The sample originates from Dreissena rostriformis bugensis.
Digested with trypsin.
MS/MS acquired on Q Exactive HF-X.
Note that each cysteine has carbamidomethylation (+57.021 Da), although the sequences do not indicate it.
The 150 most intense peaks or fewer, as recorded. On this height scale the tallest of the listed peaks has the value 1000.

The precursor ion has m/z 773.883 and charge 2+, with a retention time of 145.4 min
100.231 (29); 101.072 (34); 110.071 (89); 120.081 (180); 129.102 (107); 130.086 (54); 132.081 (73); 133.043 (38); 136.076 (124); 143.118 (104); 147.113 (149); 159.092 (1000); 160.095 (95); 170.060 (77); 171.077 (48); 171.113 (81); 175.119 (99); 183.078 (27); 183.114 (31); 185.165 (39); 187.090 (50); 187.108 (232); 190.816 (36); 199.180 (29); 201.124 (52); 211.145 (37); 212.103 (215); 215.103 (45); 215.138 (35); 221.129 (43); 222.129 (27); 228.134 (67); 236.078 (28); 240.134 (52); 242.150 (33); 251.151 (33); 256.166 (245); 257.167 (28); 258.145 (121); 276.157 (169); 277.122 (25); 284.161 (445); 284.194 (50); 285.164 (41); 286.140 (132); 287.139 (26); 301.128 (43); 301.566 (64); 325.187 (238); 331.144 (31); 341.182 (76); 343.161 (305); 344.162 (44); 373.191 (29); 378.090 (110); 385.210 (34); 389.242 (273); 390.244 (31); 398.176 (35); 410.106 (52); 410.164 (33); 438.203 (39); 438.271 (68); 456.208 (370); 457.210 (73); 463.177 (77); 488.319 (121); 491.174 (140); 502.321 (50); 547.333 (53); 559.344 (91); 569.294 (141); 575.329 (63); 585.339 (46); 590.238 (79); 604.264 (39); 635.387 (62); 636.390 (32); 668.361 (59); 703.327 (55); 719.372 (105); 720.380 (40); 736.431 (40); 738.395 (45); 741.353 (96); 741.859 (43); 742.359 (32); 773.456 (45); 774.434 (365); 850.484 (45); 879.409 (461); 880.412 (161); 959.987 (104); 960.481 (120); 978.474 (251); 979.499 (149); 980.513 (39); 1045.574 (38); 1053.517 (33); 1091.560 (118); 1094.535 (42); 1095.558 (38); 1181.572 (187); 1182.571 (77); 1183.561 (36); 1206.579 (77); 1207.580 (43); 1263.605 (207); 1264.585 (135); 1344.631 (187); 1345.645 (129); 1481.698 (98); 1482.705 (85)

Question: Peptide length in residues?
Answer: Residue count: 14.

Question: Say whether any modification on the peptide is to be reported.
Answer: Yes, as follows: acetylation on the N-terminus.

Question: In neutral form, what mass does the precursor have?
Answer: 1545.751 Da [(m/z − 1.00728) × 2].

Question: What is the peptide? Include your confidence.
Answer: (ac)-AGLGDLVCCGIIEK
Confidence: very high
Other possibilities: n/a

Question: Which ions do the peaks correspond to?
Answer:
| m/z | ion |
|---|---|
| 879.409 | y7 |
| 284.161 | b3 |
| 456.208 | b5 |
| 343.161 | int. GLGD |
| 389.242 | y3 |
| 978.474 | y8 |
| 256.166 | a3 |
| 1263.605 | y11 |
| 276.157 | y2 |
| 880.412 | y7 13C |
| 147.113 | y1 |
| 569.294 | b6 |
| 491.174 | int. CCGI |
| 286.140 | int. LGD |
| 258.145 | y2-H2O |
| 1091.560 | y9 |
| 378.090 | int. CCG |
| 129.102 | y1-H2O |
| 719.372 | y6 |
| 559.344 | y5 |
| 1206.579 | y10 |
| 341.182 | b4 |
| 457.210 | b5 13C |
| 228.134 | int. GLG |
| 668.361 | b7 |
| 130.086 | y1-NH3 |
| 502.321 | y4 |
| 171.077 | b2 |
| 344.162 | int. GLGD 13C |
| 1207.580 | y10 13C |
| 285.164 | b3 13C |
| 720.380 | y6 13C |
| 438.203 | b5-H2O |
| 133.043 | imm. C(cam) |
| 385.210 | int. GDLV |
| 331.144 | int. CGI |
| 390.244 | y3 13C |
| 373.191 | int. LVC |
| 257.167 | a3 13C |